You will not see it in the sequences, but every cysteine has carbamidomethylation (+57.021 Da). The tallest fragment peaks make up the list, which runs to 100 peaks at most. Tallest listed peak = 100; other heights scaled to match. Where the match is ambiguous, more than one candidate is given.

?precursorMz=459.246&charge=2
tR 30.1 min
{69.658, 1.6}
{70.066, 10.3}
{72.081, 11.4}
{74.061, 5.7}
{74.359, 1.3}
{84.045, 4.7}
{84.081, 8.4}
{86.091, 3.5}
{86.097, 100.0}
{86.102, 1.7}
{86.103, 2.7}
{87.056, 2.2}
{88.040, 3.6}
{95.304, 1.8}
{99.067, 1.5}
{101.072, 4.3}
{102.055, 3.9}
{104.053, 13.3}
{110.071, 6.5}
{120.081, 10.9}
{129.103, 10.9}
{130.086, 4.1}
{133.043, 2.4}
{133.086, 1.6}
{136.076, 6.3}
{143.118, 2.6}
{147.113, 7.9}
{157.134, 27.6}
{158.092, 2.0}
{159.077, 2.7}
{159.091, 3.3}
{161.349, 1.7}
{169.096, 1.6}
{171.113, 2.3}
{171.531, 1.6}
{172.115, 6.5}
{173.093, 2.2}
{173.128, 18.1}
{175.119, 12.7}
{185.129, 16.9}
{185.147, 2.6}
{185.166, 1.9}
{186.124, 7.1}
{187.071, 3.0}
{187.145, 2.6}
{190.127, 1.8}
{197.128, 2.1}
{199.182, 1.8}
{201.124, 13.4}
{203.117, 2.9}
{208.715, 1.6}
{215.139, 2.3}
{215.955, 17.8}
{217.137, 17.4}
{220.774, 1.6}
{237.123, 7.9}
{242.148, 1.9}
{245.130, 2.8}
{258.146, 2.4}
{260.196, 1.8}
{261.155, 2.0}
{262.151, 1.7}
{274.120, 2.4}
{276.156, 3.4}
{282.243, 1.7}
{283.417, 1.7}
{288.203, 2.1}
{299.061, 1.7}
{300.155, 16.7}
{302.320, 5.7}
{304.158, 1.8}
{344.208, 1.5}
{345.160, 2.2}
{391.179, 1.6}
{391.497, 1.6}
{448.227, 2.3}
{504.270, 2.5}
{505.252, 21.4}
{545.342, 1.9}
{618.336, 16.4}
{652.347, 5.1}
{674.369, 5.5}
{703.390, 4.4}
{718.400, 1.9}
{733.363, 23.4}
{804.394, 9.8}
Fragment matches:
175.119 → y(1) +R
262.151 → y(2) +S
448.227 → y(3) +W
505.252 → y(4) +G
618.336 → y(5) +I
733.363 → y(6) +D
804.394 → y(7) +A
185.129 → b(2) +LA
300.155 → b(3) +D
158.092 → y(1)-NH3
157.134 → a(2)
143.118 → IG-CO internal
159.077 → AD-CO internal
171.113 → IG internal
187.071 → AD internal
274.120 → WS internal
86.097 → imm. L/I
88.040 → imm. D
159.091 → imm. W
Peptide call: LADIGWSR
How sure: confident
Other contenders: none
Modifications: none
Molecular formula: C41H64N12O12
Monoisotopic mass: 916.4767 Da
Bonds covered: 7 of 7
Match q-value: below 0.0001
Protein's organism: Giardia duodenalis
Precursor neutral mass: 916.477 Da
Order not shown by the fragments: none

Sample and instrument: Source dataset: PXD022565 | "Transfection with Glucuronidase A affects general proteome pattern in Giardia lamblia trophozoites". Species of origin: Giardia duodenalis assemblage B. Conditions of this sample: strain: WBC6; material: trophozoites; genotype: wild type (untransfected); medium: modified TYI-S-33. Protein digestion was performed with trypsin. Note that the data were acquired on Q Exactive HF with HCD fragmentation.